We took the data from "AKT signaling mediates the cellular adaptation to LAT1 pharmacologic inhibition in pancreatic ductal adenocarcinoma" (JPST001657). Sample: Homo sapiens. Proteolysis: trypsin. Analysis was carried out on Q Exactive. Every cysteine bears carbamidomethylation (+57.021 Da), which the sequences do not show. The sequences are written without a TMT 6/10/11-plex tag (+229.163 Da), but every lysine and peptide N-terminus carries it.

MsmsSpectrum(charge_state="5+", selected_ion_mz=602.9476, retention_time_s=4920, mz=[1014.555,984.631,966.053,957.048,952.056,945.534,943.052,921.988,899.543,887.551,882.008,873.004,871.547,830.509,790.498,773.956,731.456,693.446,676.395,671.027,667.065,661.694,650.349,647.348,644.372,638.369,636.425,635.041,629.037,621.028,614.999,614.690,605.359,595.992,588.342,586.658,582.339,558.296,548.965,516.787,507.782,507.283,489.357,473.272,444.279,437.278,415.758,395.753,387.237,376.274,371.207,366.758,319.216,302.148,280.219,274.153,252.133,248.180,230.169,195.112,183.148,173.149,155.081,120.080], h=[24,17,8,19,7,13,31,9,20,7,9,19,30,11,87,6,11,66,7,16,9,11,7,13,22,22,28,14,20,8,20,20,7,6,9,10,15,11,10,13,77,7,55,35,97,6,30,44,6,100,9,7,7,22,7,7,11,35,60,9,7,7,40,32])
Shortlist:
#1 KQDDS(+79.97)PPRPIIGPALPPGFIK - very high
Molecular formula: C128[13C]12H228N30[15N]3O37P | Calculated monoisotopic mass: 3009.7025 Da | Share of listed intensity explained: 69% | Bond coverage: 13 of 20 | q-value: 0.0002 | Precursor neutral mass: 3009.702 Da | Order not fixed by the main ion series: K1-D3, S5-I10
Fragment assignments:
  376.274 y1
  489.357 y2
  636.425 y3
  693.446 y4
  790.498 y5
  395.753 y5 2+
  887.551 y6
  444.279 y6 2+
  830.509 b3
  415.758 b3 2+
  945.534 b4
  473.272 b4 2+
  558.296 b10 3+
  595.992 b11 3+
  921.988 b12 2+
  614.999 b12 3+
  647.348 b13 3+
  671.027 b14 3+
  387.237 y5-NH3 2+
  1014.555 b5-H3PO4
  507.782 b5-H3PO4 2+
  873.004 b12-H3PO4 2+
  957.048 b14-H3PO4 2+
  155.081 int GP
  195.112 int PP
  252.133 int PPG
  302.148 int PGF
  120.080 imm. F
  230.169 whole tag